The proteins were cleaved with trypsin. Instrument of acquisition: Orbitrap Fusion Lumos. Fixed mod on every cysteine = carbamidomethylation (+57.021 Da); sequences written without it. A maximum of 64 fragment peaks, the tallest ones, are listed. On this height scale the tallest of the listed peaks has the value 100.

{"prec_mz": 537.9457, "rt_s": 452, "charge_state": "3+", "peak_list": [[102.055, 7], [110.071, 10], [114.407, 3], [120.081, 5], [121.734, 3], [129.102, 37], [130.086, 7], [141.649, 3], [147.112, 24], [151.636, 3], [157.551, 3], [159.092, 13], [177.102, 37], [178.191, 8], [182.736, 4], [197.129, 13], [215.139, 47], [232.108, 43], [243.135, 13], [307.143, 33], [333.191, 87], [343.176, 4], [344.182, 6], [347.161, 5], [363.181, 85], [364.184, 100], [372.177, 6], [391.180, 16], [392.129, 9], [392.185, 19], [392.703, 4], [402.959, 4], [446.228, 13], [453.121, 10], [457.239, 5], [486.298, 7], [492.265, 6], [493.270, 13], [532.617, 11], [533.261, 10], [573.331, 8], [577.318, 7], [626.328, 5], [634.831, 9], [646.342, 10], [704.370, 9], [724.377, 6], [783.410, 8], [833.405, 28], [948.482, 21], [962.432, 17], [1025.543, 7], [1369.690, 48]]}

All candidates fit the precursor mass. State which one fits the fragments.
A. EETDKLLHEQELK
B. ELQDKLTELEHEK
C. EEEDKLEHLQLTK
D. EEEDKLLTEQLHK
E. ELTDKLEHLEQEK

Answer: E (ELTDKLEHLEQEK). Totals of matched b and y ions: 3 for A, 4 for B, 1 for C, 1 for D and 10 for E.

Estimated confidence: high, 99%
Peak labels:
102.06,a1
110.07,imm H
129.10,y1-H2O
130.09,y1-NH3
147.11,y1
215.14,a2
243.14,b2
344.18,b3
457.24,y11^3
533.26,y4
577.32,y9^2
634.83,y10^2
646.34,y5
783.41,y6
948.48,b8-H2O
1025.54,y8
1369.69,y11